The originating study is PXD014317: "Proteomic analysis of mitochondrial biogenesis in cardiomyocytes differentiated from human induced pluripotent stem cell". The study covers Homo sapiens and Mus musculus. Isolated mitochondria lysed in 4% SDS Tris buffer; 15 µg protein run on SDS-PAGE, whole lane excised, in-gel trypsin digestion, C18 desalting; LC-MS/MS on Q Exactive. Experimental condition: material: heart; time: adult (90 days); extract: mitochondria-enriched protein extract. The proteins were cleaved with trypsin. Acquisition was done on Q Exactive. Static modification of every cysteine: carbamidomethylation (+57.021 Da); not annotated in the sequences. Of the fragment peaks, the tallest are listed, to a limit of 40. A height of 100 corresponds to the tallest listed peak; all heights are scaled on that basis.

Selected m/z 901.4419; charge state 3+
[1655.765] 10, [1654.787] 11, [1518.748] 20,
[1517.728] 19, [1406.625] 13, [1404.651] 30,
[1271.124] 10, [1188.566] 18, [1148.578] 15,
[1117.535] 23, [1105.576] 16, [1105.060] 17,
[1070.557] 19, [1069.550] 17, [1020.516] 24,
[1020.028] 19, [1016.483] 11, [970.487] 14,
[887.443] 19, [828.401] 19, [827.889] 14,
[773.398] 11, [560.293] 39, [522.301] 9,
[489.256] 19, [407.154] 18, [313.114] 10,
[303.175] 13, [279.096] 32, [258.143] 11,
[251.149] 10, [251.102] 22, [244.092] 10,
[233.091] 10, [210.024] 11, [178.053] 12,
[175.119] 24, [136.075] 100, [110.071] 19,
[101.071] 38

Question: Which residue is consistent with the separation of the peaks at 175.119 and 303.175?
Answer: The gap comes to 128.056. The residue that fits is glutamine (Q), residue mass 128.059.

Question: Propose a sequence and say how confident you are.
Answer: YDQSAVVATLHLSEATENNVAWQR (secure, 99%)

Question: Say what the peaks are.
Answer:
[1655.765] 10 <none>, [1654.787] 11 <y14>, [1518.748] 20 <none>,
[1517.728] 19 <y13>, [1406.625] 13 <none>, [1404.651] 30 <y12>,
[1271.124] 10 <none>, [1188.566] 18 <y10>, [1148.578] 15 <y21++>,
[1117.535] 23 <y9>, [1105.576] 16 <none>, [1105.060] 17 <y20++>,
[1070.557] 19 <none>, [1069.550] 17 <y19++>, [1020.516] 24 <none>,
[1020.028] 19 <y18++>, [1016.483] 11 <y8>, [970.487] 14 <y17++>,
[887.443] 19 <y7>, [828.401] 19 <none>, [827.889] 14 <y14++>,
[773.398] 11 <y6>, [560.293] 39 <y4>, [522.301] 9 <none>,
[489.256] 19 <y3>, [407.154] 18 <b3>, [313.114] 10 <none>,
[303.175] 13 <y2>, [279.096] 32 <b2>, [258.143] 11 <internal SAV>,
[251.149] 10 <internal LH>, [251.102] 22 <a2>, [244.092] 10 <internal DQ>,
[233.091] 10 <none>, [210.024] 11 <none>, [178.053] 12 <none>,
[175.119] 24 <y1>, [136.075] 100 <imm Y>, [110.071] 19 <imm H>,
[101.071] 38 <imm Q>

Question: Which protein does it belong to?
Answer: Ubiquinone biosynthesis monooxygenase COQ6, mitochondrial (COQ6, Q9Y2Z9, Homo sapiens), residues 227 to 250; number of other genes with the same peptide: 1.

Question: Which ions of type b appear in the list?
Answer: b2 and b3.

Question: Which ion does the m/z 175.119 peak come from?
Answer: That peak, m/z 175.119, is y1: the last residue (R), charge 1+.

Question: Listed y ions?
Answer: y1, y2, y3, y4, y6, y7, y8, y9, y10, y12, y13, y14, y17, y18, y19, y20 and y21.